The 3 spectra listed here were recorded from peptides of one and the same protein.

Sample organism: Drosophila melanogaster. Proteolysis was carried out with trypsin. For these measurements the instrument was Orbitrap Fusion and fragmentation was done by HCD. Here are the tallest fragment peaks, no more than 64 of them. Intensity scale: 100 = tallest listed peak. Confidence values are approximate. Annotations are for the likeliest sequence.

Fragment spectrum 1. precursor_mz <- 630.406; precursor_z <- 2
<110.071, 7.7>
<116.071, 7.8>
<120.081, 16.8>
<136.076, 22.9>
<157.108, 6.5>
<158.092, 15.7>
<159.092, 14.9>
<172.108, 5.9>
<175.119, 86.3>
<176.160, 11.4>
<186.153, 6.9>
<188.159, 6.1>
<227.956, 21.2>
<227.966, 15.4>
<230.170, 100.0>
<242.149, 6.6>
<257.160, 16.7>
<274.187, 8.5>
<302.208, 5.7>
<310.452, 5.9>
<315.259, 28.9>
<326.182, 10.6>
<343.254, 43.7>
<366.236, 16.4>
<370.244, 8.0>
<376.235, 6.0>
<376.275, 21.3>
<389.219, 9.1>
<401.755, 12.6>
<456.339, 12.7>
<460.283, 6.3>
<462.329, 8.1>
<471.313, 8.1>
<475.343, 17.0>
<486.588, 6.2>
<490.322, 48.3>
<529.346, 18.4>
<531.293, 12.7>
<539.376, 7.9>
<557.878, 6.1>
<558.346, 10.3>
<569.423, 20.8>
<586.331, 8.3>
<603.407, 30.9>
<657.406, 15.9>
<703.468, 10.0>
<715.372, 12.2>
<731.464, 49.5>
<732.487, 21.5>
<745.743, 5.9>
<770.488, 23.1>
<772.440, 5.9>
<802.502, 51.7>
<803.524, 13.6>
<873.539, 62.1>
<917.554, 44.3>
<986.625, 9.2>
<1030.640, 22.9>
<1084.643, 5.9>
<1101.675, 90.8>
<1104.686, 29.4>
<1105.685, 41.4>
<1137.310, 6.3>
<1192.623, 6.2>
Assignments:
y1: 175.119
y2: 274.187
y5: 529.346
y6: 657.406
y7: 770.488
y8: 917.554
b1: 343.254
b2: 490.322
b3: 603.407
b4: 731.464
b5: 802.502
b6: 873.539
b7: 986.625
y1-H2O: 157.108
y1-NH3: 158.092
y2-NH3: 257.160
y3-NH3: 370.244
a1: 315.259
a2: 462.329
a4: 703.468
internal LQ: 242.149
internal FLQ: 389.219
imm(F): 120.081
tag ion: 230.170
Peptide call: [TMT6plex]-LFLQAAIVR (very high, 99%)

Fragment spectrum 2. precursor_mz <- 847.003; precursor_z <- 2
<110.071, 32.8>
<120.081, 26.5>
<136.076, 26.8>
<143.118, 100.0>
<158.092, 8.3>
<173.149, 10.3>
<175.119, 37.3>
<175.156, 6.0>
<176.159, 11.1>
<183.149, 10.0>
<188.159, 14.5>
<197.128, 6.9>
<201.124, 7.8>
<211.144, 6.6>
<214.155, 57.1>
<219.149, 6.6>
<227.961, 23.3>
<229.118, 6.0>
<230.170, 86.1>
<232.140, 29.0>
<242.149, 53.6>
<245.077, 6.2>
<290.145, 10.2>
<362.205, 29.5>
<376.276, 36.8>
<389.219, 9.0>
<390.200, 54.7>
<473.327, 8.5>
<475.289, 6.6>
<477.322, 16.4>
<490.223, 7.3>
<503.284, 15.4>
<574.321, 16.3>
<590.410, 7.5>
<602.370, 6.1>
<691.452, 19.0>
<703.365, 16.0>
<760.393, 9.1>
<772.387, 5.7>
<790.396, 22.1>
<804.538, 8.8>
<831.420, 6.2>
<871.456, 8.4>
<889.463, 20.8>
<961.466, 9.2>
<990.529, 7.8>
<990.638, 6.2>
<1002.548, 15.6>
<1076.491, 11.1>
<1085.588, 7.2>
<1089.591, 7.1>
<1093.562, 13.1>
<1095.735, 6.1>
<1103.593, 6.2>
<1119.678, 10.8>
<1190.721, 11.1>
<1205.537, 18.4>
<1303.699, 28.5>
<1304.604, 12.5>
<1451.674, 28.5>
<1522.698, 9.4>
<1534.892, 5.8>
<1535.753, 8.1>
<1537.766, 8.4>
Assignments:
y1: 376.276
y2: 477.322
y3: 590.410
y4: 691.452
y5: 804.538
y7: 990.638
y8: 1119.678
y9: 1190.721
b1: 390.200
b2: 503.284
b3: 574.321
b4: 703.365
b5: 790.396
b6: 889.463
b7: 1002.548
b8: 1103.593
b5-H2O: 772.387
b6-H2O: 871.456
b8-H2O: 1085.588
a1: 362.205
a2: 475.289
tag ion: 230.170
Peptide call: [TMT6plex]-C[Carbamidomethyl]IAESVITLTK[TMT6plex] (very high, 99%)

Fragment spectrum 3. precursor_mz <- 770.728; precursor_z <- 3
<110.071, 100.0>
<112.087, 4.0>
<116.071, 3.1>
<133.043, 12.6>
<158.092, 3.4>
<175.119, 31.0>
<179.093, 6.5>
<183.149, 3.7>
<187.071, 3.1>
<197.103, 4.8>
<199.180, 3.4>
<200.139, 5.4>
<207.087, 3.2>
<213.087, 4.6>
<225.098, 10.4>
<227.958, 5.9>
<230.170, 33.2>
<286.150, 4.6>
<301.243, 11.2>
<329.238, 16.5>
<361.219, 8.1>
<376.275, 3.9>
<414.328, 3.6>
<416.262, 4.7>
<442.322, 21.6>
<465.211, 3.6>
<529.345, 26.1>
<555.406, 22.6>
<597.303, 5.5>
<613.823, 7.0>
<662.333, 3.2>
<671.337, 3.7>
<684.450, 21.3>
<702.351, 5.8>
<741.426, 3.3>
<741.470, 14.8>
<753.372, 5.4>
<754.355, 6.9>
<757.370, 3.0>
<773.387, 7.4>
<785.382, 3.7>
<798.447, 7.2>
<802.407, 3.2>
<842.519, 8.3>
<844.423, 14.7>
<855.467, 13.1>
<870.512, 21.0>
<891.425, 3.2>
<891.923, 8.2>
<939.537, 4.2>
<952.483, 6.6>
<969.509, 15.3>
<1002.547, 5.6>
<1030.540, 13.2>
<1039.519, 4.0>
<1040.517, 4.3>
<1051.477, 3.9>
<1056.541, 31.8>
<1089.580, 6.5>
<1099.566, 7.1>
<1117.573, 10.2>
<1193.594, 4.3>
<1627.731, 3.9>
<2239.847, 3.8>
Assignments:
y1: 175.119
y3: 416.262
y4: 529.345
y6: 741.426
y7: 798.447
y8: 855.467
y9: 969.509
y10: 1056.541
y11: 1193.594
y11++: 597.303
b1: 329.238
b2: 442.322
b3: 555.406
b4: 684.450
b5: 741.470
b6: 870.512
b7: 1030.540
b8: 1117.573
b10++: 671.337
b13++: 785.382
b15++: 891.425
y1-NH3: 158.092
y2-NH3: 286.150
y9-NH3: 952.483
y10-NH3: 1039.519
b8-H2O: 1099.566
b10-H2O++: 662.333
a1: 301.243
a2: 414.328
a6: 842.519
a7: 1002.547
a8: 1089.580
internal EG: 187.071
internal SH-CO: 197.103
internal SH-H2O: 207.087
internal PD: 213.087
internal SH: 225.098
imm(H): 110.071
imm(R-NH3): 112.087
imm(C(cam)): 133.043
tag ion: 230.170
y10-NH3 13C: 1040.517
Peptide call: [TMT6plex]-VLIEGEC[Carbamidomethyl]SHSNGGPDLLQR (very high, 99%)

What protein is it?
Cullin-2 (Cul2, Q9V9R2).

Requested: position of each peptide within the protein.
CIAESVITLTK (19-29), VLIEGECSHSNGGPDLLQR (77-95), LFLQAAIVR (686-694).

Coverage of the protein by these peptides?
39 of the 753 residues, or 5%.